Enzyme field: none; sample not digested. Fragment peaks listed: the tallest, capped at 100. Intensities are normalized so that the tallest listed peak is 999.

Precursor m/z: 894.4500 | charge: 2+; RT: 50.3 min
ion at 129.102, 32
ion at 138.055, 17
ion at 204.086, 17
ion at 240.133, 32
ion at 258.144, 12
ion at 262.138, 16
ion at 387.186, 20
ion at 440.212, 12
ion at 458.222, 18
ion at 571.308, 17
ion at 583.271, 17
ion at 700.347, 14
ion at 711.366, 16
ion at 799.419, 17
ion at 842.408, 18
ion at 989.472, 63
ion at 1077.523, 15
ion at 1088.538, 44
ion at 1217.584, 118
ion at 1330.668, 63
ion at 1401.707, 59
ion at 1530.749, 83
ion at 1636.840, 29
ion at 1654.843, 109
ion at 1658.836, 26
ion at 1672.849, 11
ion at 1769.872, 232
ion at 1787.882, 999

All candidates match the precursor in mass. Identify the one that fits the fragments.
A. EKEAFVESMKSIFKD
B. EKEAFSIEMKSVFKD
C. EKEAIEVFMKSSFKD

Option C: EKEAIEVFMKSSFKD.

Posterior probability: 0.99
Ions assigned: 1787.882 [prec]; 1217.584 [y_10]; 1654.843 [b_14]; 1530.749 [y_13]; 1330.668 [y_11]; 989.472 [y_8]; 1401.707 [y_12]; 1088.538 [y_9]; 240.133 [b_2-H2O]; 1636.840 [b_14-H2O]; 1658.836 [y_14]; 387.186 [b_3]; 458.222 [b_4]; 842.408 [y_7]; 583.271 [y_5]; 571.308 [b_5]; 799.419 [b_7]; 711.366 [y_6]; 262.138 [y_2]; 1077.523 [b_9]; 700.347 [b_6]; 258.144 [b_2]; 440.212 [b_4-H2O]